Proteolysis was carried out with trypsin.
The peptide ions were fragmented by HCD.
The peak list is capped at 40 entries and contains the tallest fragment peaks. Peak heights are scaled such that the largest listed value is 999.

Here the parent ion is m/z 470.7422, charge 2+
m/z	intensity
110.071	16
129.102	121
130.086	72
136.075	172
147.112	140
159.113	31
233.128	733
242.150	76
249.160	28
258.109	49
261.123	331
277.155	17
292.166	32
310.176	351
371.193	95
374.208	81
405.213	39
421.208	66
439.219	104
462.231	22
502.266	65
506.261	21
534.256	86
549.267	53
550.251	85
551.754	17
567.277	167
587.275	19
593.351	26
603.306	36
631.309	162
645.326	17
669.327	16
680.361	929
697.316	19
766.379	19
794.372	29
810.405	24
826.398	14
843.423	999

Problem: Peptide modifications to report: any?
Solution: No modifications to list.

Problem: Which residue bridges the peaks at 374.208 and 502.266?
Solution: It works out to 128.058, which fits glutamine (Q) (residue mass 128.059).

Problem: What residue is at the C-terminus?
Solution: Lysine (K).

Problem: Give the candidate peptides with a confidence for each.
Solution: PYLQEYK
How sure: 99%
Runners-up: none in contention

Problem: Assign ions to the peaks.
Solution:
- 843.423: y6
- 680.361: y5
- 233.128: a2
- 310.176: y2
- 261.123: b2
- 136.075: imm. Y
- 567.277: y4
- 631.309: b5
- 147.112: y1
- 129.102: y1-H2O
- 439.219: y3
- 371.193: LQE internal
- 534.256: YLQE internal
- 550.251: y4-NH3
- 374.208: b3
- 242.150: LQ internal
- 130.086: y1-NH3
- 421.208: y3-H2O
- 502.266: b4
- 549.267: y4-H2O
- 258.109: QE internal
- 405.213: YLQ internal
- 292.166: y2-H2O
- 794.372: b6
- 249.160: YL-CO internal
- 462.231: p-NH3(2+)
- 766.379: a6
- 277.155: YL internal
- 826.398: y6-NH3